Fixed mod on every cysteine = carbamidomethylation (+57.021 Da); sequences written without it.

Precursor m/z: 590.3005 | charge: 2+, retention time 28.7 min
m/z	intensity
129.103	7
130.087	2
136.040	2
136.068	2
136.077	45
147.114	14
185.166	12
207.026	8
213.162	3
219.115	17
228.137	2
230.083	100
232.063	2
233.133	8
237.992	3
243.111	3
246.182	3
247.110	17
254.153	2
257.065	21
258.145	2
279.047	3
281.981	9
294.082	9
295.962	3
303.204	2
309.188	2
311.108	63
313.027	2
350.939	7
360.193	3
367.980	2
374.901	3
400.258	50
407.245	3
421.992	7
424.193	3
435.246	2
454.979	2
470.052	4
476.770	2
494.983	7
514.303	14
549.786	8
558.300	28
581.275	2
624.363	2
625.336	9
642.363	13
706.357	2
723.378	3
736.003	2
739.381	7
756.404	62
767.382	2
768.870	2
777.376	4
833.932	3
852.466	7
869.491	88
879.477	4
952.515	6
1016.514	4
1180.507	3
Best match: YM(+15.99)INQNPGVK (prob. 99%)
Modifications: oxidation on M2
Formula: C51H82N14O16S
Share of listed intensity explained: 61%
Cleavages seen: 8 of 9
Protein match: Nuclear pore complex protein Nup214 (NUP214, P35658)
Organism: Homo sapiens
Neutral mass: 1178.586 Da
Labelled peaks:
| m/z | ion |
|---|---|
| 129.103 | y1-H2O |
| 130.087 | y1-NH3 |
| 136.077 | imm(Y) |
| 147.114 | y1 |
| 228.137 | int. IN |
| 243.111 | int. NQ |
| 246.182 | y2 |
| 247.110 | b2-CH4SO |
| 254.153 | int. PGV |
| 303.204 | y3 |
| 311.108 | b2 |
| 360.193 | b3-CH4SO |
| 400.258 | y4 |
| 424.193 | b3 |
| 435.246 | y8²⁺ |
| 514.303 | y5 |
| 558.300 | prec-CH4SO²⁺ |
| 625.336 | y6-NH3 |
| 642.363 | y6 |
| 739.381 | y7-NH3 |
| 756.404 | y7 |
| 852.466 | y8-NH3 |
| 869.491 | y8 |

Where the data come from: Sample: Homo sapiens. Precursors were fragmented using HCD.